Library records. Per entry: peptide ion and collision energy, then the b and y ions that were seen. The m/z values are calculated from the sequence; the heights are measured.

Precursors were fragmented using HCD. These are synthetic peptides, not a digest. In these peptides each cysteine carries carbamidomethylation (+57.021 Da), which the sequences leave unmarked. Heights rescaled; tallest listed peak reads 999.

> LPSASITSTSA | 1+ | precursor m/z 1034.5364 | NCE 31
m/z 211.144 height 171 ann b2;
m/z 278.135 height 91 ann y3;
m/z 298.176 height 193 ann b3;
m/z 369.213 height 387 ann b4;
m/z 456.245 height 999 ann b5;
m/z 569.329 height 384 ann b6;
m/z 670.377 height 283 ann b7;
m/z 757.409 height 147 ann b8;
m/z 921.452 height 167 ann y10

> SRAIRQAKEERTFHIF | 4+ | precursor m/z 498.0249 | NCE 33
m/z 166.086 height 102 ann y1;
m/z 279.170 height 48 ann y2;
m/z 292.685 height 20 ann b5^2;
m/z 315.178 height 2 ann b3;
m/z 356.714 height 6 ann b6^2;
m/z 392.233 height 3 ann b7^2;
m/z 410.727 height 3 ann y6^2;
m/z 416.229 height 3 ann y3;
m/z 442.585 height 11 ann b11^3;
m/z 456.280 height 14 ann b8^2;
m/z 475.248 height 21 ann y7^2;
m/z 476.267 height 15 ann b12^3;
m/z 520.802 height 50 ann b9^2;
m/z 525.290 height 66 ann b13^3;
m/z 570.976 height 999 ann b14^3;
m/z 582.653 height 5 ann y14^3;
m/z 585.323 height 9 ann b10^2;
m/z 608.671 height 43 ann b15^3;
m/z 663.373 height 9 ann b11^2;
m/z 664.345 height 2 ann y5;
m/z 787.432 height 13 ann b13^2;
m/z 855.961 height 8 ann b14^2

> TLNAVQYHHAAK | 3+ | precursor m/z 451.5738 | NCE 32
m/z 147.113 height 494 ann y1;
m/z 215.139 height 905 ann b2;
m/z 218.150 height 440 ann y2;
m/z 282.156 height 71 ann y5^2;
m/z 289.187 height 412 ann y3;
m/z 329.182 height 105 ann b3;
m/z 363.688 height 76 ann y6^2;
m/z 400.219 height 49 ann b4;
m/z 426.246 height 957 ann y4;
m/z 427.717 height 208 ann y7^2;
m/z 477.251 height 744 ann y8^2;
m/z 512.770 height 664 ann y9^2;
m/z 563.305 height 681 ann y5;
m/z 569.791 height 998 ann y10^2;
m/z 626.333 height 153 ann y11^2;
m/z 726.368 height 935 ann y6;
m/z 854.427 height 999 ann y7;
m/z 953.495 height 551 ann y8;
m/z 1024.532 height 76 ann y9

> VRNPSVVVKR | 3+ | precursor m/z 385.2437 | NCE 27
m/z 175.119 height 171 ann y1;
m/z 201.645 height 66 ann y3^2;
m/z 234.140 height 20 ann b4^2;
m/z 251.179 height 234 ann y4^2;
m/z 256.177 height 26 ann b2;
m/z 277.656 height 154 ann b5^2;
m/z 300.713 height 62 ann y5^2;
m/z 303.214 height 197 ann y2;
m/z 327.190 height 27 ann b6^2;
m/z 370.220 height 326 ann b3;
m/z 376.724 height 15 ann b7^2;
m/z 392.756 height 36 ann y7^2;
m/z 402.282 height 731 ann y3;
m/z 501.351 height 999 ann y4;
m/z 527.828 height 21 ann y9^2;
m/z 554.305 height 513 ann b5;
m/z 600.419 height 400 ann y5;
m/z 653.373 height 516 ann b6;
m/z 687.451 height 53 ann y6;
m/z 752.441 height 99 ann b7;
m/z 851.510 height 9 ann b8

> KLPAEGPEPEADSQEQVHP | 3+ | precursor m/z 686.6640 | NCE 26
m/z 116.071 height 93 ann y1;
m/z 242.186 height 202 ann b2;
m/z 253.130 height 240 ann y2;
m/z 352.198 height 53 ann y3;
m/z 411.721 height 95 ann b8^2;
m/z 412.698 height 70 ann y7^2;
m/z 460.248 height 86 ann b9^2;
m/z 480.257 height 107 ann y4;
m/z 524.769 height 106 ann b10^2;
m/z 539.319 height 167 ann b5;
m/z 560.288 height 200 ann b11^2;
m/z 596.340 height 156 ann b6;
m/z 609.299 height 391 ann y5;
m/z 617.801 height 131 ann b12^2;
m/z 618.778 height 881 ann y11^2;
m/z 661.317 height 102 ann b13^2;
m/z 737.358 height 134 ann y6;
m/z 760.337 height 72 ann y14^2;
m/z 789.868 height 58 ann b15^2;
m/z 822.436 height 999 ann b8;
m/z 824.390 height 306 ann y7;
m/z 853.897 height 58 ann b16^2;
m/z 908.903 height 140 ann y17^2;
m/z 939.417 height 327 ann y8;
m/z 1010.454 height 300 ann y9;
m/z 1048.531 height 182 ann b10;
m/z 1119.568 height 61 ann b11;
m/z 1234.595 height 55 ann b12

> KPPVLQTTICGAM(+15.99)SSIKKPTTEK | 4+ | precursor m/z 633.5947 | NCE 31
m/z 147.113 height 38 ann y1;
m/z 226.155 height 45 ann b2;
m/z 332.213 height 40 ann b6^2;
m/z 422.276 height 70 ann b4;
m/z 518.594 height 152 ann y14^3;
m/z 535.360 height 85 ann b5;
m/z 556.288 height 75 ann y15^3;
m/z 575.304 height 108 ann y5;
m/z 663.419 height 65 ann b6;
m/z 668.861 height 56 ann y12^2;
m/z 697.371 height 436 ann y13^2;
m/z 764.466 height 75 ann b7;
m/z 777.387 height 999 ann y14^2;
m/z 831.493 height 48 ann y7;
m/z 833.929 height 340 ann y15^2;
m/z 865.514 height 172 ann b8;
m/z 884.453 height 115 ann y16^2;
m/z 934.976 height 77 ann y17^2;
m/z 978.598 height 60 ann b9

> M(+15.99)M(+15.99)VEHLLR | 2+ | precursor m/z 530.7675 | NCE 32
m/z 175.119 height 360 ann y1;
m/z 269.677 height 87 ann y4^2;
m/z 288.203 height 272 ann y2;
m/z 295.078 height 344 ann b2;
m/z 334.198 height 50 ann y5^2;
m/z 383.732 height 141 ann y6^2;
m/z 394.146 height 101 ann b3;
m/z 401.287 height 304 ann y3;
m/z 457.250 height 213 ann y7^2;
m/z 523.189 height 48 ann b4;
m/z 538.346 height 740 ann y4;
m/z 660.248 height 47 ann b5;
m/z 667.389 height 956 ann y5;
m/z 766.457 height 999 ann y6;
m/z 773.332 height 33 ann b6;
m/z 886.416 height 25 ann b7;
m/z 913.492 height 71 ann y7